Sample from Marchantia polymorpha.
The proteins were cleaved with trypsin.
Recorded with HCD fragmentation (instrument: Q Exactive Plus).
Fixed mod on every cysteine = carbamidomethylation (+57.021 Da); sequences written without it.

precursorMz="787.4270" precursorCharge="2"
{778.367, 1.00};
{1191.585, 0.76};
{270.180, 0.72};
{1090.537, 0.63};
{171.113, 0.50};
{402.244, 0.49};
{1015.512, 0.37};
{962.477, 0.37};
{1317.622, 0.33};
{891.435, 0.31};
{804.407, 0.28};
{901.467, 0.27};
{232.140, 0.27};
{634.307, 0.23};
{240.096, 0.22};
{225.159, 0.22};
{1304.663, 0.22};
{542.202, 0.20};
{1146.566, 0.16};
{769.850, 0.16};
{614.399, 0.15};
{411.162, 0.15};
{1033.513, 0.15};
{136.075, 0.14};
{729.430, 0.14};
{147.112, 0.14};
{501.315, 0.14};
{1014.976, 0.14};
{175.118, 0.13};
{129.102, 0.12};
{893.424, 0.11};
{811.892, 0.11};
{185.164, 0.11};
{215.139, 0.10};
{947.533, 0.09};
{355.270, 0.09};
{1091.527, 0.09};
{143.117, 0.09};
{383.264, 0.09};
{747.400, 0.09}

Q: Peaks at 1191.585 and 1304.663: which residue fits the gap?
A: Here the gap is 113.078, a match for leucine or isoleucine (L/I) with its residue mass of 113.084.

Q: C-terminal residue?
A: Lysine (K).

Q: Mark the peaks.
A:
m/z 147.11: y(1)+ +K
m/z 634.31: y(6)+
m/z 804.41: y(8)+ +GI
m/z 891.44: y(9)+ +S
m/z 962.48: y(10)+ +A
m/z 1033.51: y(11)+ +A
m/z 1090.54: y(12)+ +G
m/z 1191.59: y(13)+ +T
m/z 1304.66: y(14)+ +I
m/z 171.11: b(2)+ +VA
m/z 270.18: b(3)+ +V
m/z 383.26: b(4)+ +I
m/z 129.10: y(1)-H2O+
m/z 1015.51: y(11)-H2O+
m/z 143.12: a(2)+
m/z 355.27: a(4)+
m/z 215.14: internal IT

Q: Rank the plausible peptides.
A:
1. VAVITGAASGIGEETAK - 99%
Probably mixed in: QQGNMNGDDLVGLGR (2+, m/z 787.37): y(1)+ 175.12, y(2)+ 232.14, y(4)+ 402.24, y(5)+ 501.32, y(6)+ 614.40, y(9)+ 901.47, y(13)+ 1317.62